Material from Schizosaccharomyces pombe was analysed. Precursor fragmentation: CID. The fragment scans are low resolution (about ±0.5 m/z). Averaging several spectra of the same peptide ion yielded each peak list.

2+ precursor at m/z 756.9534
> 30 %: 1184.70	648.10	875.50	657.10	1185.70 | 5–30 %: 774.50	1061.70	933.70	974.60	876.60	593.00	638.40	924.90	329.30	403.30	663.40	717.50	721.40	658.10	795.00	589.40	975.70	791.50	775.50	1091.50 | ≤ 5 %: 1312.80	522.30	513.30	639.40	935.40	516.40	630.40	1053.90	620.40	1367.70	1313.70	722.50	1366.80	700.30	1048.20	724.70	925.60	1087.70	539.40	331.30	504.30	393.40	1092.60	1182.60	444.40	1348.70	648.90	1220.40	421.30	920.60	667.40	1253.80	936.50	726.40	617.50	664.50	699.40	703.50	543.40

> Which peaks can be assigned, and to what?
1184.70,y12+
648.10,y13-H2O++
875.50,y9+
657.10,y13++
1185.70,y12+ iso1
774.50,y8+
974.60,y10+
876.60,y9+ iso1
593.00,y12++
638.40,b6+
329.30,b3+
717.50,y7+
721.40,b7-H2O+
975.70,y10+ iso1
775.50,y8+ iso1
1312.80,y13+
522.30,b5-NH3+
639.40,b6+ iso1
630.40,y6+
620.40,b6-H2O+
1313.70,y13+ iso1
1366.80,b14+
1087.70,y11+
539.40,b5+
331.30,y3+
1182.60,b12+
444.40,y4+
1348.70,b14-H2O+
1253.80,b13+
699.40,y7-H2O+
543.40,y5+

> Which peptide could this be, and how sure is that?
TVQPIVTGSSVLALK (confidence 99%)

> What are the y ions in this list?
y3, y4, y5, y6, y7, y8, y9, y10, y11, y12 and y13.

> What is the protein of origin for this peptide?
Probable proteasome subunit beta type-7 (SPBC577.10, Q9USQ9), residues 36 to 50.

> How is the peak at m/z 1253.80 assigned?
What appears at m/z 1253.80 is b13+, namely the first 13 residues (TVQPIVTGSSVLA), charge 1+.

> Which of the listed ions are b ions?
b3, b5, b6, b12, b13 and b14.